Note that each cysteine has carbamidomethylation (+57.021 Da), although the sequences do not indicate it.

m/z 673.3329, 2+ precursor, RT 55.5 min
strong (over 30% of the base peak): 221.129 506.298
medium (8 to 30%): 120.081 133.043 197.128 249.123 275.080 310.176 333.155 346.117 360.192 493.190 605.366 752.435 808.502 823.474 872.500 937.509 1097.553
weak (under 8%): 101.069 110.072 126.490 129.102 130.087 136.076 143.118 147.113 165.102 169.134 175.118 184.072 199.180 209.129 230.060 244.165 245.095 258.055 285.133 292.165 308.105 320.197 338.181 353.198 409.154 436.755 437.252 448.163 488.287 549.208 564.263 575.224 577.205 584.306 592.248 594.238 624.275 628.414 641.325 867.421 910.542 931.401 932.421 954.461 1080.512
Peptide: TFCNAFVPVYK, probability 99%
Elemental formula: C64H92N14O16S | Matched intensity: 80% | Cleavages seen: 8 of 10 | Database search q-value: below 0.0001 | Protein: Piwi domain-containing protein (SMACR_08605, A0A8S8ZP79) | Position in protein: 509-519 | Species: Sordaria macrospora
Fragment ions:
y1	147.113
y2	310.176
y4	506.298
y5	605.366
y6	752.435
y7	823.474
y8	937.509
y9	1097.553
b2	249.123
b3	409.154
b5	594.238
y1-H2O	129.102
y1-NH3	130.087
y2-H2O	292.165
y4-H2O	488.287
y9-NH3	1080.512
b5-NH3	577.205
a2	221.129
internal VP-CO	169.134
internal VP	197.128
internal CN	275.080
internal FC	308.105
internal NAF	333.155
internal CNA	346.117
internal PVY	360.192
internal FCNA	493.190
immonium F	120.081
immonium C(cam)	133.043
immonium Y	136.076

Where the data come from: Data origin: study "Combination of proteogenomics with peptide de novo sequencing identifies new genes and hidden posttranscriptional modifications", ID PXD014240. The sample was obtained from Sordaria macrospora. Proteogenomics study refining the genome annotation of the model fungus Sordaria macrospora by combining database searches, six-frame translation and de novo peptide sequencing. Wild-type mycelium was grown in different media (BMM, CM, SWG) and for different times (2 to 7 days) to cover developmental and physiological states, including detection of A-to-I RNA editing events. The protease here was trypsin.